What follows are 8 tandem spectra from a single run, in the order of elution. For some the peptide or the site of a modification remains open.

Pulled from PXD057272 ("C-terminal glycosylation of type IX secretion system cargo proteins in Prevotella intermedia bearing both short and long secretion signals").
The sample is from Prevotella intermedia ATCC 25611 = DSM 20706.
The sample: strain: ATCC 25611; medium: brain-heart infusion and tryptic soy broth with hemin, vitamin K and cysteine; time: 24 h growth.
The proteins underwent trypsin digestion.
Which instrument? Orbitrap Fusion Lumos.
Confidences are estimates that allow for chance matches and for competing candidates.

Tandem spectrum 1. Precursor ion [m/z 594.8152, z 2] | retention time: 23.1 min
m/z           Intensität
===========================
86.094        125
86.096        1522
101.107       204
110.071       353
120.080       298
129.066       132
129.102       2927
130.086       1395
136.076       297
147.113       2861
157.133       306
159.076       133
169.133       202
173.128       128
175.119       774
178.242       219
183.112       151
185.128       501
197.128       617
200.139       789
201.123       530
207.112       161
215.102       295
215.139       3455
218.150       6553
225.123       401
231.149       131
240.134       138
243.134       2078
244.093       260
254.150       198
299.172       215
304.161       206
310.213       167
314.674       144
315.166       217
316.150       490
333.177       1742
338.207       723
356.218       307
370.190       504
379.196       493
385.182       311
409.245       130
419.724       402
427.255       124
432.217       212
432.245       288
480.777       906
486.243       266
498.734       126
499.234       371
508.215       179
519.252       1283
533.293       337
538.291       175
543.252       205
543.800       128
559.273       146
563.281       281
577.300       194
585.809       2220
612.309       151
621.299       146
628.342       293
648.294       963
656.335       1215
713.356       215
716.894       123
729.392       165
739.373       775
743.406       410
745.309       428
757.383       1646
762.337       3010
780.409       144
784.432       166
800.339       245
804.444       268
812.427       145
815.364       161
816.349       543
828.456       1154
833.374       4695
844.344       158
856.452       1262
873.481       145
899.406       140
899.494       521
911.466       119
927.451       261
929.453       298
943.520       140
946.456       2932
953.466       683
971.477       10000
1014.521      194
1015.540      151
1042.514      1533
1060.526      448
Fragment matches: 147.11 = y1; 218.15 = y2; 333.18 = y3; 432.25 = y4; 533.29 = y5; 804.44 = y8; 480.78 = y9²⁺; 538.29 = y10²⁺; 385.18 = b3; 543.25 = b5; 656.34 = b6; 757.38 = b7; 379.20 = b7²⁺; 856.45 = b8; 971.48 = b9; 486.24 = b9²⁺; 1042.51 = b10; 129.10 = y1-H2O; 130.09 = y1-NH3; 200.14 = y2-H2O; 201.12 = y2-NH3; 315.17 = y3-H2O; 316.15 = y3-NH3; 943.52 = y9-NH3; 739.37 = b7-H2O; 370.19 = b7-H2O²⁺; 419.72 = b8-H2O²⁺; 953.47 = b9-H2O; 628.34 = a6; 729.39 = a7; 828.46 = a8; 1014.52 = a10; 585.81 = precursor-H2O²⁺; 159.08 = internal GT; 197.13 = internal TI-H2O; 215.10 = internal VD; 215.14 = internal TI; 86.10 = immonium L/I; 101.11 = immonium K
Top candidate: (ac)-ADRGTITVDAK
Match confidence: 0.80
Next best: something else 0.20
Precursor neutral mass: 1187.616 Da

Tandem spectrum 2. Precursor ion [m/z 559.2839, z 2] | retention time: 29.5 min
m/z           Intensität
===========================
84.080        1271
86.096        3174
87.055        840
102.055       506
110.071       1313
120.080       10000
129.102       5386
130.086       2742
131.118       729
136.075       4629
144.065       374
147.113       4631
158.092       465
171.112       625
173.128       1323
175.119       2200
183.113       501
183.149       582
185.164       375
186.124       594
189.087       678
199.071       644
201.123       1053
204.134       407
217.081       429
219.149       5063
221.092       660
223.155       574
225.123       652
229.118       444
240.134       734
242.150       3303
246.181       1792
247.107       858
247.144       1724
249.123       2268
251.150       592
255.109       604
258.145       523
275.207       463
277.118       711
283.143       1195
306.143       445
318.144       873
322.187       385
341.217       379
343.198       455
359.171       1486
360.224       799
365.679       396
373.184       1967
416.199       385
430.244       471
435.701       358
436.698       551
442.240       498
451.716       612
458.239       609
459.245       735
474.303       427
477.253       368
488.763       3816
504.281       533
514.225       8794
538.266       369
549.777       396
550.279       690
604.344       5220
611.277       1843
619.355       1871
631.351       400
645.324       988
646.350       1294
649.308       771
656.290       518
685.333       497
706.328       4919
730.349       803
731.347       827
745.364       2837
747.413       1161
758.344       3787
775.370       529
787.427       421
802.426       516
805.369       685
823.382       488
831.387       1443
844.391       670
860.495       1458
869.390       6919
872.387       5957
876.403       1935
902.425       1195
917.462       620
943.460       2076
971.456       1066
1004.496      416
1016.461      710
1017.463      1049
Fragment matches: no ion series assigned
Top candidate: no confident match
Precursor neutral mass: 1116.553 Da

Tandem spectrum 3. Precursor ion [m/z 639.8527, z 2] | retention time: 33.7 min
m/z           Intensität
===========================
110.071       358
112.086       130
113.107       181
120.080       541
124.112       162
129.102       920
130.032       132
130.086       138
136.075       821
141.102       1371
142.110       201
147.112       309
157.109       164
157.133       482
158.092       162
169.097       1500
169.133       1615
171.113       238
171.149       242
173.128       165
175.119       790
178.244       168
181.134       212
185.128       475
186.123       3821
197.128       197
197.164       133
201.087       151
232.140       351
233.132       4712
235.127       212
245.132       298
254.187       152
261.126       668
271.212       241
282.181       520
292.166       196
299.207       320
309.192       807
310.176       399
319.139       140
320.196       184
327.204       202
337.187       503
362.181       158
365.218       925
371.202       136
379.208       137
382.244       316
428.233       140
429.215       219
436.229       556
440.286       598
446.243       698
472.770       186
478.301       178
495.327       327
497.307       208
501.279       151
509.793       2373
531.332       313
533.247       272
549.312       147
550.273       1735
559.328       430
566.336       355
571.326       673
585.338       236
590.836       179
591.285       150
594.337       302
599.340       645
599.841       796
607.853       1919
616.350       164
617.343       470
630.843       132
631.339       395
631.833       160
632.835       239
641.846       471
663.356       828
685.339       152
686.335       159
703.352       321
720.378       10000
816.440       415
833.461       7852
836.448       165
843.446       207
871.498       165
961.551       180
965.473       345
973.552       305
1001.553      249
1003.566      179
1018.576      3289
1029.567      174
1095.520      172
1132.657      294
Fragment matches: 175.12 = y1; 232.14 = y2; 379.21 = y3; 436.23 = y4; 550.27 = y5; 663.36 = y6; 720.38 = y7; 833.46 = y8; 1018.58 = y9; 509.79 = y9²⁺; 566.34 = y10²⁺; 261.13 = b2; 446.24 = b3; 559.33 = b4; 616.35 = b5; 365.22 = b6²⁺; 157.11 = y1-H2O; 158.09 = y1-NH3; 362.18 = y3-NH3; 533.25 = y5-NH3; 703.35 = y7-NH3; 816.44 = y8-NH3; 1001.55 = y9-NH3; 501.28 = y9-NH3²⁺; 197.13 = b2-CH4SO; 382.24 = b3-CH4SO; 428.23 = b3-H2O; 429.22 = b3-NH3; 495.33 = b4-CH4SO; 233.13 = a2; 531.33 = a4; 607.85 = precursor-CH4SO²⁺; 630.84 = precursor-H2O²⁺; 631.34 = precursor-NH3²⁺; 171.11 = internal IG; 271.21 = internal IK(cam)-CO; 299.21 = internal IK(cam); 319.14 = internal NGF; 112.09 = immonium R-NH3; 120.08 = immonium F
Top candidate: M(ox)IK(cam)IGINGFGR
Match confidence: 0.90
Chemical formula: C56H95N17O15S
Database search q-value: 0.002
Precursor neutral mass: 1277.691 Da

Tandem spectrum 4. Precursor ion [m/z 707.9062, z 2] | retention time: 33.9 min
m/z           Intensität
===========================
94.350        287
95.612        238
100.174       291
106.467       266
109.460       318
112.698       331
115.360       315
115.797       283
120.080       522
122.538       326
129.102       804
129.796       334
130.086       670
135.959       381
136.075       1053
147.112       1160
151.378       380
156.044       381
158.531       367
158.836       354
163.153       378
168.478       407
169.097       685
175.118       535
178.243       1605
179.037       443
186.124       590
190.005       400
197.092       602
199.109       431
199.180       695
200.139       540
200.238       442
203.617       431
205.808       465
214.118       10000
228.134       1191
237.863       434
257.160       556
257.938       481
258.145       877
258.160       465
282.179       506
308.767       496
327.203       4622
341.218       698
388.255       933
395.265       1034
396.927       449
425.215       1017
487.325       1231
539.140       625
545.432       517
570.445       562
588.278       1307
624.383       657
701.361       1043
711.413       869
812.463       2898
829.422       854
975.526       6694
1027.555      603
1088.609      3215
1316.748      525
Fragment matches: no ion series assigned
Top candidate: no confident match
Precursor neutral mass: 1413.798 Da

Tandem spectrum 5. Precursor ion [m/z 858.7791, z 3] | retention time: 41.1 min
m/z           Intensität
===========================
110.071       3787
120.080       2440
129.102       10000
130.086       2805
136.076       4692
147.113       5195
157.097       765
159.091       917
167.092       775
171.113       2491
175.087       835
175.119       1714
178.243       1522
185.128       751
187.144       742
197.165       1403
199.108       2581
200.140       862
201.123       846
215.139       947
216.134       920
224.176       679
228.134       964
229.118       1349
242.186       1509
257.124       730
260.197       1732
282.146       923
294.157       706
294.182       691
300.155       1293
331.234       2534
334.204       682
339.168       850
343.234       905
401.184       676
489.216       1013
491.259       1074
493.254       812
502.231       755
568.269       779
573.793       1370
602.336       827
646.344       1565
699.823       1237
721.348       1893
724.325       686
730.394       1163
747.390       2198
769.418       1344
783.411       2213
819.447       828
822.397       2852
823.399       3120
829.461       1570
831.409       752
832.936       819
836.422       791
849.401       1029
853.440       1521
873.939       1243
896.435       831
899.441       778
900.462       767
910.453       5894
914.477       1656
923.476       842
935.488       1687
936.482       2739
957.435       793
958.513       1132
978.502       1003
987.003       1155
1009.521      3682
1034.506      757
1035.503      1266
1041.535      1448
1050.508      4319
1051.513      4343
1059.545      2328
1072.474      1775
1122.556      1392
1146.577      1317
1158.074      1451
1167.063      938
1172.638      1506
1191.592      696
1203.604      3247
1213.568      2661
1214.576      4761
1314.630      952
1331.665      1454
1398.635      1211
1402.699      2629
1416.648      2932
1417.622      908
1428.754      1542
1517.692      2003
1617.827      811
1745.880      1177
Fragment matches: 147.11 = y1; 260.20 = y2; 331.23 = y3; 646.34 = y6; 747.39 = y7; 910.45 = y8; 1009.52 = y9; 1146.58 = y10; 573.79 = y10²⁺; 1203.60 = y11; 1331.67 = y12; 1402.70 = y13; 1745.88 = y16; 987.00 = y18²⁺; 242.19 = b2; 343.23 = b3; 602.34 = b5; 730.39 = b6; 829.46 = b7; 958.51 = b8; 1059.55 = b9; 1172.64 = b10; 1428.75 = b13; 783.41 = b14²⁺; 914.48 = b16²⁺; 1122.56 = b20²⁺; 1158.07 = b21²⁺; 129.10 = y1-H2O; 130.09 = y1-NH3; 1314.63 = y12-NH3; 224.18 = b2-H2O; 1041.54 = b9-H2O; 185.13 = internal IA; 187.14 = internal LT-CO; 200.14 = internal QV-CO; 201.12 = internal VE-CO; 215.14 = internal LT; 228.13 = internal QV; 229.12 = internal VE; 257.12 = internal QQ; 294.16 = internal GHV; 300.16 = internal DAL; 489.22 = internal TMQQ; 110.07 = immonium H; 136.08 = immonium Y
Top candidate: KLTMQQVETIAQGHVYTGE(me)DALK
Match confidence: 0.70
Next best: KLTMQQVETIAQGHVYTGED(me)ALK 0.15
Precursor neutral mass: 2573.315 Da

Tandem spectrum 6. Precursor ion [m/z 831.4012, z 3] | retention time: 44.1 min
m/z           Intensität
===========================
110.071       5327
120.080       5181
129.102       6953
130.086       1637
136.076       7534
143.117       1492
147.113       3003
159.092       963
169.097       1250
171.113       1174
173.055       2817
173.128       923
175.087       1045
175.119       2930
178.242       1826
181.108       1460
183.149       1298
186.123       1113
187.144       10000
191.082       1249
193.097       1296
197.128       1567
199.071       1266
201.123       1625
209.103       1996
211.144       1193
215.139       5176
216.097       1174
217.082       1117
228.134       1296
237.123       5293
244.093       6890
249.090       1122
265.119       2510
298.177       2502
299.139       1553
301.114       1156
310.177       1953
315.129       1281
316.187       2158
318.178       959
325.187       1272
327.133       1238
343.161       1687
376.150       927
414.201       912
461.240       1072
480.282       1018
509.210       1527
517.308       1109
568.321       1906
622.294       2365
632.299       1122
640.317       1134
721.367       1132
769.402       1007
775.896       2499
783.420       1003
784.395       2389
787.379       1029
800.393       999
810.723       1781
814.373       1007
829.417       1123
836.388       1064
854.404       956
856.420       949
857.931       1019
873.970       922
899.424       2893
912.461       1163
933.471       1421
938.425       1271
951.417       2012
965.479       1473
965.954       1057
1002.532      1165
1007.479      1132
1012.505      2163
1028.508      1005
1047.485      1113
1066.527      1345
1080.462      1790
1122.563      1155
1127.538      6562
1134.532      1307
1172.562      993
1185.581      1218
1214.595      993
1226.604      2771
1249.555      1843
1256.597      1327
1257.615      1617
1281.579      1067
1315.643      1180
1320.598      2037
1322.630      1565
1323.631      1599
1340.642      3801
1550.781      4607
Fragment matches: 175.12 = y1; 318.18 = y2; 568.32 = y4; 784.40 = y6; 899.42 = y7; 1012.51 = y8; 1127.54 = y9; 1226.60 = y10; 1340.64 = y11; 1550.78 = y13; 775.90 = y13²⁺; 1007.48 = y17²⁺; 215.14 = b2; 316.19 = b3; 1322.63 = y11-H2O; 197.13 = b2-H2O; 298.18 = b3-H2O; 461.24 = b4-H2O; 187.14 = a2; 301.11 = internal GDQ; 325.19 = internal PLN; 110.07 = immonium H; 136.08 = immonium Y; 1323.63 = y11-H2O+i
Top candidate: TLTYYGDQPLNVDLDSEHLE(me)R
Match confidence: 0.90
Chemical formula: C109H166N28O39
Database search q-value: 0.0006
Precursor neutral mass: 2491.182 Da

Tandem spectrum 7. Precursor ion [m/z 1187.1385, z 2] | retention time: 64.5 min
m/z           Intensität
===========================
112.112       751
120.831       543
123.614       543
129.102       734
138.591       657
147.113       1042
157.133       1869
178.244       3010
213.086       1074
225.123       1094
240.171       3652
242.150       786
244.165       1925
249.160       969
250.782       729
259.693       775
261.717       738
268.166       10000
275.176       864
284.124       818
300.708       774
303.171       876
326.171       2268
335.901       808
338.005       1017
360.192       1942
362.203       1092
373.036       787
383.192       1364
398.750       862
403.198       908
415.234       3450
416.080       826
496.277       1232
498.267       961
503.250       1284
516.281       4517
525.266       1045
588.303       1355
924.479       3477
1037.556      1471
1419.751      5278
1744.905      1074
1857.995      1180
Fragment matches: 147.11 = y1; 362.20 = y3; 525.27 = y4; 924.48 = y8; 1037.56 = y9; 1419.75 = y13; 1858.00 = y17; 268.17 = b2; 415.23 = b3; 516.28 = b4; 129.10 = y1-H2O; 498.27 = b4-H2O; 112.11 = a1; 240.17 = a2; 213.09 = internal PD; 242.15 = internal QI; 284.12 = internal PAD; 326.17 = internal PDL; 383.19 = internal PADV; 496.28 = internal PADVI
Top candidate: (+26)-IQFTPDLLPADVIGTQIYSQK
Match confidence: 0.90
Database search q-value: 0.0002
Precursor neutral mass: 2372.262 Da

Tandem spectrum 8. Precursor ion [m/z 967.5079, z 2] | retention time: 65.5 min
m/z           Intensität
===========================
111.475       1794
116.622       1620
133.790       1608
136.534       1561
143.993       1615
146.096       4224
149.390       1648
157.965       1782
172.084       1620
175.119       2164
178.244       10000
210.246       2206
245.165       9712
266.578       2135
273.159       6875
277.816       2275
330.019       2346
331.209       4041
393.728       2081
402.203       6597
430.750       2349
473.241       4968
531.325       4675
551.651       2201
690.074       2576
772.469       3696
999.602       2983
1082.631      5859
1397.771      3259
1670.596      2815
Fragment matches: 175.12 = y1; 331.21 = y3; 531.33 = y5; 772.47 = y7; 999.60 = y9; 273.16 = b2; 402.20 = b3; 473.24 = b4; 1082.63 = y10-CH4SO; 1397.77 = y13-CH4SO; 245.17 = a2
Top candidate: (+26)-VFEAESVM(ox)NIIQSIGVR
Match confidence: 0.90
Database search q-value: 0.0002
Protein match: DNA gyrase subunit B (gyrB, A0A1P8JI35)
Precursor neutral mass: 1933.001 Da